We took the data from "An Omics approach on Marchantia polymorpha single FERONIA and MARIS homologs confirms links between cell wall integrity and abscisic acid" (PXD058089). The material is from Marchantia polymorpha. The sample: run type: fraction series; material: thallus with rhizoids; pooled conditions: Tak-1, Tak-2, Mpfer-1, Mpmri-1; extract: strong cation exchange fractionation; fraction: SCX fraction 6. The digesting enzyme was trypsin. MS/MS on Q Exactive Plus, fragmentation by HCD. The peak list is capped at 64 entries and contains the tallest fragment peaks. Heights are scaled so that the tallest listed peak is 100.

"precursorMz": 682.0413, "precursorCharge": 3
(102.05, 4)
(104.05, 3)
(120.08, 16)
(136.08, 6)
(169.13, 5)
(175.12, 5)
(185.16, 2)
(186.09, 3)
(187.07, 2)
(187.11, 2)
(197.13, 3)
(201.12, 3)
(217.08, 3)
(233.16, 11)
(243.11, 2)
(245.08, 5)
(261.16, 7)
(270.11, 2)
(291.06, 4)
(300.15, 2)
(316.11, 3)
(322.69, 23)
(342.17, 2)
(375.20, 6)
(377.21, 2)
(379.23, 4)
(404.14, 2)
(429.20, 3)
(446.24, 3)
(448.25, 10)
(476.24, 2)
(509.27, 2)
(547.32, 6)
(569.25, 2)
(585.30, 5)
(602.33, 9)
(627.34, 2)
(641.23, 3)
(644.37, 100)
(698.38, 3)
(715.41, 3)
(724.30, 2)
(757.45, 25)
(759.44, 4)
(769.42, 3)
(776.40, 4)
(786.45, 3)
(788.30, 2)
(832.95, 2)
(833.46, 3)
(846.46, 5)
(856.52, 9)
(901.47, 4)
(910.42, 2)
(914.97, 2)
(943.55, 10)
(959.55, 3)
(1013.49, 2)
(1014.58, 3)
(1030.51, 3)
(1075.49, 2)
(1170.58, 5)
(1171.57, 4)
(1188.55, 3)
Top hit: FLNAGVLADEASVLPVATTR (prob. 0.99)
Precursor error: +1.0 ppm; Share of listed intensity explained: 83%; Cleavages seen: 16 of 19; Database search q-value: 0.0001; Measured neutral mass: 2043.102 Da; Residues the ladder does not order: F1-L2, G5-V6
Fragment ions:
  102.05 Imm-E
  120.08 Imm-F
  169.13 int PV-CO
  175.12 y_1
  186.09 int NA
  187.07 int AD
  187.11 int SV
  197.13 int PV
  217.08 int DE-CO
  233.16 a_2
  243.11 int NAG
  245.08 int DE
  261.16 b_2
  300.15 int LAD
  316.11 int ADE
  322.69 y_6(2+)
  342.17 int NAGV
  375.20 b_3
  377.21 y_3
  379.23 y_7(2+)
  429.20 int LADE
  446.24 b_4
  448.25 y_4
  547.32 y_5
  585.30 b_6-NH3
  602.33 b_6
  627.34 y_6-NH3
  644.37 y_6
  698.38 b_7-NH3
  715.41 b_7
  757.45 y_7
  769.42 b_8-NH3
  786.45 b_8
  856.52 y_8
  901.47 b_9
  943.55 y_9
  1013.49 b_10-NH3
  1014.58 y_10
  1030.51 b_10
  1170.58 b_12-H2O
  1171.57 b_12-NH3